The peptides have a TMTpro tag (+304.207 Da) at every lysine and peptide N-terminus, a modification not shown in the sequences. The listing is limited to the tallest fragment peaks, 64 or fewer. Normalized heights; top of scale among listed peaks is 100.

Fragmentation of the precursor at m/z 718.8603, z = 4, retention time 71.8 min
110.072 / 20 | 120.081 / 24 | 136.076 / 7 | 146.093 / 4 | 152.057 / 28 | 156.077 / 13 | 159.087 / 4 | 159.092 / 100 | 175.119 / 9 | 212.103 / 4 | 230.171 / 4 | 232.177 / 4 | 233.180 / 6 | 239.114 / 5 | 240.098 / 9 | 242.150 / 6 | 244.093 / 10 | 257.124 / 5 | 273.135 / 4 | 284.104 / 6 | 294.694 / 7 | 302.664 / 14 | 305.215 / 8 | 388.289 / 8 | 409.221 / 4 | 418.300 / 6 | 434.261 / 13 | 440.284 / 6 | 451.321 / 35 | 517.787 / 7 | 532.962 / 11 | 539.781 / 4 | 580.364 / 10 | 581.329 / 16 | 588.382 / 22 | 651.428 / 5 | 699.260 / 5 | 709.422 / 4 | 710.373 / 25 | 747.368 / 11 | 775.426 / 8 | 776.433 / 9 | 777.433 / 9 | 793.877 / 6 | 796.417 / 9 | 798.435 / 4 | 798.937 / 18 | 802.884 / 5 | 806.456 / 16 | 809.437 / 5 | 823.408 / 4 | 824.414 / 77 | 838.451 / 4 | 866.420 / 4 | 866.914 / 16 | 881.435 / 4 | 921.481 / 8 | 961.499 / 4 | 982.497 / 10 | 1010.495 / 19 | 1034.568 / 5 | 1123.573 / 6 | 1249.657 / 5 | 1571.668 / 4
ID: EFENWLQQSENELDSMHK
Match probability: 99%
Modifications: only the fixed ones | Chemical formula: C113[13C]14H192N28[15N]4O41S | Theoretical neutral mass: 2871.3995 Da | Matched intensity: 64% | Backbone bonds with an ion: 12 of 17 | Organism: Mus musculus
Peak annotations: [(110.072, "Imm-H"), (120.081, "Imm-F"), (159.092, "Imm-W"), (242.150, "int(LQ)"), (244.093, "int(EN)"), (257.124, "int(QQ)"), (294.694, "y2++"), (305.215, "tag ion"), (434.261, "b1"), (451.321, "y1"), (517.787, "y6++"), (581.329, "b2"), (588.382, "y2"), (710.373, "b3"), (747.368, "y10++"), (796.417, "a4"), (802.884, "y11-NH3++"), (806.456, "y4"), (824.414, "b4"), (866.420, "y12-H2O++"), (866.914, "y12-NH3++"), (921.481, "y5"), (982.497, "a5"), (1010.495, "b5"), (1034.568, "y6"), (1123.573, "b6")]

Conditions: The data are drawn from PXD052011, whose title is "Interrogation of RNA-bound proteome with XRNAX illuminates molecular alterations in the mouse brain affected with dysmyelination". The sample under study is from Mus musculus. The sample: material: whole brain. The protein sample was treated with trypsin for digestion. Mass spectrometer: Q Exactive HF-X. Fragmentation method: HCD.